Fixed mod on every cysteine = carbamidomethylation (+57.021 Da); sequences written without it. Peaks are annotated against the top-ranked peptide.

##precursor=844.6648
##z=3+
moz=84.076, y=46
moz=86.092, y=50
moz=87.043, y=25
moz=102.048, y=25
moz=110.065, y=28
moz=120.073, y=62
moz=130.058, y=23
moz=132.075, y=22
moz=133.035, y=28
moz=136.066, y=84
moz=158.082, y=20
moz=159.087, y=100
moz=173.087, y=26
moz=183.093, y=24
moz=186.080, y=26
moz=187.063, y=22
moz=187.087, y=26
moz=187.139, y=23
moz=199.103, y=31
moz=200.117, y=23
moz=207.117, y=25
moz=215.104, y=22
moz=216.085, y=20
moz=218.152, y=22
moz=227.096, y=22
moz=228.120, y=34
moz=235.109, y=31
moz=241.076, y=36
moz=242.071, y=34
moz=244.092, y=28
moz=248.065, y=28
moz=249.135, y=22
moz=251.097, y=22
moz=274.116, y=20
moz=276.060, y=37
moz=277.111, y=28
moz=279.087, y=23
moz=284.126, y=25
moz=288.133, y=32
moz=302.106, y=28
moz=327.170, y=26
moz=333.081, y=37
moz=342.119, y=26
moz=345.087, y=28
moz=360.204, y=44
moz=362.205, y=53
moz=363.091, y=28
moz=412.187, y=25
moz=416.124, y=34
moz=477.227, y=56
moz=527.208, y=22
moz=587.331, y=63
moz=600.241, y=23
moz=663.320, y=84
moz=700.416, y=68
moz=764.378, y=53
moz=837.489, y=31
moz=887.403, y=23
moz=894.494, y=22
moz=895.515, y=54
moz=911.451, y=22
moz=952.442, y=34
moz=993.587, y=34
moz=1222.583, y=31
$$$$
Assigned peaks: 218.152 y(2) | 362.205 y(4) | 477.227 y(5) | 663.320 y(6)
Top hit: TAGCDYSCSWCDSAFTWDGSAK
Confidence: possible
Measured neutral mass: 2530.973 Da

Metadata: Origin (species): Bacillus subtilis. Experimental condition: extract: phosphopeptide enrichment. The proteins had been digested by trypsin. MS/MS acquired on TripleTOF 5600.